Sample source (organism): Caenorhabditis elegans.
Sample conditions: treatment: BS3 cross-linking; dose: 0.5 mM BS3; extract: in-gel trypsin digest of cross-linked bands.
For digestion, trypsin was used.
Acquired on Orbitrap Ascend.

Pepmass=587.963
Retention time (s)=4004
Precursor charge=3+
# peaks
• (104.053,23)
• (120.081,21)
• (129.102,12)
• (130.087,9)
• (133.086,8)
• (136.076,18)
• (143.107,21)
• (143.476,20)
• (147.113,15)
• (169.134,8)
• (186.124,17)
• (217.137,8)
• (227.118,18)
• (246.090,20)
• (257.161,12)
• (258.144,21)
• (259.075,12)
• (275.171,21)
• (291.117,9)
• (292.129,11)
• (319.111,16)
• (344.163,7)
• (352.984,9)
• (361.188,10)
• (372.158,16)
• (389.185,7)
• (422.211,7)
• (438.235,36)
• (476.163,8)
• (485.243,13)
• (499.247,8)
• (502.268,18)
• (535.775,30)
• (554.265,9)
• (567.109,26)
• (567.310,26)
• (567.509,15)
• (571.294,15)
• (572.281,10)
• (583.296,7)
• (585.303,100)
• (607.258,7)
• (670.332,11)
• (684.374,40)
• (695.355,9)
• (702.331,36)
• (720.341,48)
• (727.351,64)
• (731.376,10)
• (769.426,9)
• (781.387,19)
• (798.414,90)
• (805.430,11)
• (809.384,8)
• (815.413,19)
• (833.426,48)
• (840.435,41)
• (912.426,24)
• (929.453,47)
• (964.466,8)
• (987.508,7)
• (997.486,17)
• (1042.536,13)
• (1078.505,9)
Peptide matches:
  QM(+15.99)LISMLMNVFYQK: near certain, 99%
Modified residues: oxidation on M2
Molecular formula: C79H128N18O21S3
Calculated mass: 1760.8664 Da
Intensity explained: 64%
Cleavages seen: 10 of 13
Taxon: Caenorhabditis elegans
Residues the ladder does not order: Q1-L3, S5-M6
Marked peaks: 104.053 (M immonium) | 120.081 (F immonium) | 129.102 (y1-H2O) | 130.087 (y1-NH3) | 136.076 (Y immonium) | 147.113 (y1) | 246.090 (int MN) | 257.161 (y2-H2O) | 258.144 (y2-NH3) | 259.075 (b2-NH3) | 275.171 (y2) | 292.129 (int YQ) | 361.188 (a3) | 372.158 (b3-NH3) | 389.185 (b3) | 438.235 (y3) | 485.243 (b4-NH3) | 502.268 (b4) | 571.294 (b5-H2O) | 585.303 (y4) | 684.374 (y5) | 702.331 (b6-H2O) | 720.341 (b6) | 769.426 (b7-CH4SO) | 781.387 (y6-NH3) | 798.414 (y6) | 805.430 (a7) | 815.413 (b7-H2O) | 833.426 (b7) | 912.426 (y7-NH3) | 929.453 (y7) | 964.466 (b8) | 1042.536 (y8) | 1078.505 (b9)